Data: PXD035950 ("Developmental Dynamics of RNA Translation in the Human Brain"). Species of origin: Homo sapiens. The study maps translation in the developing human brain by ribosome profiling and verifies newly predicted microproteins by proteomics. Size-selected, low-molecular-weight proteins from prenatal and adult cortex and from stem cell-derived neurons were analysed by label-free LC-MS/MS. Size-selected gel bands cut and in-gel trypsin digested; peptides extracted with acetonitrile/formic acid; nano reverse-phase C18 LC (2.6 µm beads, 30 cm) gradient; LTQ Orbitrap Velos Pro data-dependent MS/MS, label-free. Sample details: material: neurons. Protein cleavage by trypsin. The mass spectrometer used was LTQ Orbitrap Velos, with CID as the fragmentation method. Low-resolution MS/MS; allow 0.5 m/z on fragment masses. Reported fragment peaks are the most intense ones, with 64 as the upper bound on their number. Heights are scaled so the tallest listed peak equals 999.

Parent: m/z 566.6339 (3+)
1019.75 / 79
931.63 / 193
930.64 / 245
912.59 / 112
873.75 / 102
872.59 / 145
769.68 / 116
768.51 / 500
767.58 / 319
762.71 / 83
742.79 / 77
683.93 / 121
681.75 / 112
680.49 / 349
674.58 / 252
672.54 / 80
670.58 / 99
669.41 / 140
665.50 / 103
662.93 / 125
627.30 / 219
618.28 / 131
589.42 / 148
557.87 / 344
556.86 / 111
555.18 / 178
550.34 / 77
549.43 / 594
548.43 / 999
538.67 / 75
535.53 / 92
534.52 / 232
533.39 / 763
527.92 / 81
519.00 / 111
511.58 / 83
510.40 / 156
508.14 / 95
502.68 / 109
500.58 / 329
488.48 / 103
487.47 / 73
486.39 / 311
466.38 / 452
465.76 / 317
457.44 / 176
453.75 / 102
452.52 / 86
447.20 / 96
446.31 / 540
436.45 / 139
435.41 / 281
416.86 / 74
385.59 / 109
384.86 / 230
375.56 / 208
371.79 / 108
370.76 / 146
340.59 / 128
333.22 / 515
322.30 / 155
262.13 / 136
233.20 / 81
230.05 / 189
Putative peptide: ITKPNDVYSFSLASR - 99%
Modifications: none
Chemical formula: C76H120N20O24
Calculated mass: 1696.8784 Da
Backbone bonds with an ion: 10 of 14
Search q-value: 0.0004
Source protein: Ovalbumin (SERPINB14, P01012)
Position in protein: 91-105
Protein's organism: Gallus gallus
Precursor neutral mass: 1696.880 Da
Termini: one end was not made by the enzyme
Peak assignments: 262.13 = y2, 333.22 = y3, 446.31 = y4, 447.20 = y4 isotope, 465.76 = y8^2+, 533.39 = y5, 534.52 = y5 isotope, 627.30 = b11^2+, 669.41 = b6, 674.58 = b12-18^2+, 680.49 = y6, 742.79 = y13^2+, 762.71 = b14^2+, 767.58 = y7, 768.51 = b7, 769.68 = b7 isotope, 930.64 = y8